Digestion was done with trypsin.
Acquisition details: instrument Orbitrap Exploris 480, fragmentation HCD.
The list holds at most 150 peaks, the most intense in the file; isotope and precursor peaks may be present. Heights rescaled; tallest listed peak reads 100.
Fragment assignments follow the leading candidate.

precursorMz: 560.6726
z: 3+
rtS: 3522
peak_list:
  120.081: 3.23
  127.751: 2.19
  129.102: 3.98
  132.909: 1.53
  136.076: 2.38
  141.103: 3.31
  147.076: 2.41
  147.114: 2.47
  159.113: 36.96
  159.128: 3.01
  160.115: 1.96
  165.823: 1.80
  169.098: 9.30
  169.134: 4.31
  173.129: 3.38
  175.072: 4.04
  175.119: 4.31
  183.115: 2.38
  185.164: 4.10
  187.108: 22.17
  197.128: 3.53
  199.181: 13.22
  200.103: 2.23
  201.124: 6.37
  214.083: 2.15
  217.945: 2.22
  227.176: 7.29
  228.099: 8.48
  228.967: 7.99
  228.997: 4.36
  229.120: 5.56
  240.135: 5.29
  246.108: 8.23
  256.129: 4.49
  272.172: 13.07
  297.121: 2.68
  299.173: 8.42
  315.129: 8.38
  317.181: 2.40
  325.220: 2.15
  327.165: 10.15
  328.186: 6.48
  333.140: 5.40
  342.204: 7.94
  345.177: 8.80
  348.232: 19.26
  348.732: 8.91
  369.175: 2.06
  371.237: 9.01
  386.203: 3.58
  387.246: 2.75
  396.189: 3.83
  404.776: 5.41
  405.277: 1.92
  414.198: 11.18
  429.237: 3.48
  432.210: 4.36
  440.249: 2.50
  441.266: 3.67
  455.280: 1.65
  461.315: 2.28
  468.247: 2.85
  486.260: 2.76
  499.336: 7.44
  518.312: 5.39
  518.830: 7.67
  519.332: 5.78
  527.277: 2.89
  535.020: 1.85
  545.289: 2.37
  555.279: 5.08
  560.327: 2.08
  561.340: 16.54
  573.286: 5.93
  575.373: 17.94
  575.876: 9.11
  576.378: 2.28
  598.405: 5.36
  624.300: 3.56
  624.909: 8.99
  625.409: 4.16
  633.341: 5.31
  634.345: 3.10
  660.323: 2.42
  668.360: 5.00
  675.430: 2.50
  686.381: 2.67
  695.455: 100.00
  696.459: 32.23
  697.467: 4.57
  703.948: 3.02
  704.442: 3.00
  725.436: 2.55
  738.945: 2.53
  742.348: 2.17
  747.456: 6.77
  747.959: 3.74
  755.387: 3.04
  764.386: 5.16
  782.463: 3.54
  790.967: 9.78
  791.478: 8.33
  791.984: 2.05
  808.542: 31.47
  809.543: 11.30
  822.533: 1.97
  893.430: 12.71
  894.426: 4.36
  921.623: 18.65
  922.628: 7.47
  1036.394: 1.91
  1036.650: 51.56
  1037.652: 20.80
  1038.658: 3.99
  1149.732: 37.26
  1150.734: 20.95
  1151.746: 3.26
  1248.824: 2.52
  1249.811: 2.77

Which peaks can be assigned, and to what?
175.119 is y1 +R | 272.172 is y2 +P | 371.237 is y3 +V | 499.336 is y4 +K | 598.405 is y5 +V | 695.455 is y6 +P | 348.232 is y6 2+ | 808.542 is y7 +L | 404.776 is y7 2+ | 921.623 is y8 +I | 461.315 is y8 2+ | 1036.650 is y9 +D | 518.830 is y9 2+ | 1149.732 is y10 +I | 575.373 is y10 2+ | 624.909 is y11 2+ +V | 675.430 is y12 2+ +T | 703.948 is y13 2+ +G | 747.456 is y14 2+ +S | 790.967 is y15 2+ +S | 187.108 is b2 +VS | 432.210 is b5 +SGT | 738.945 is y14-NH3 2+ | 782.463 is y15-NH3 2+ | 169.098 is b2-H2O | 256.129 is b3-H2O | 414.198 is b5-H2O | 159.113 is a2 | 147.076 is internal SS-CO | 169.134 is internal PV-CO | 173.129 is internal TV-CO | 175.072 is internal SS | 183.115 is internal TV-H2O | 197.128 is internal PV | 199.181 is internal IL-CO | 201.124 is internal TV | 227.176 is internal IL | 228.099 is internal SGT-H2O | 229.120 is internal ID | 246.108 is internal SGT | 328.186 is internal VID | 333.140 is internal SSGT | 342.204 is internal IDI | 345.177 is internal SGTV | 429.237 is internal TVID | 160.115 is a2 M+1 | 348.732 is y6 2+ M+1 | 405.277 is y7 2+ M+1 | 519.332 is y9 2+ M+1 | 575.876 is y10 2+ M+1 | 576.378 is y10 2+ M+2 | 625.409 is y11 2+ M+1 | 696.459 is y6 M+1 | 697.467 is y6 M+2 | 747.959 is y14 2+ M+1 | 809.543 is y7 M+1 | 922.628 is y8 M+1 | 1037.652 is y9 M+1 | 1038.658 is y9 M+2 | 1150.734 is y10 M+1 | 1151.746 is y10 M+2

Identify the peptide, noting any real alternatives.
VSSGTVIDILPVKVPR (secure)

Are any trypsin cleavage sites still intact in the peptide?
1 altogether: after K13.

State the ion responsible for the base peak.
Assignment for m/z 695.455: y6, i.e. the last 6 residues (PVKVPR), charge 1+.

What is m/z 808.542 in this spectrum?
m/z 808.542 represents y7, namely the last 7 residues (LPVKVPR), charge 1+.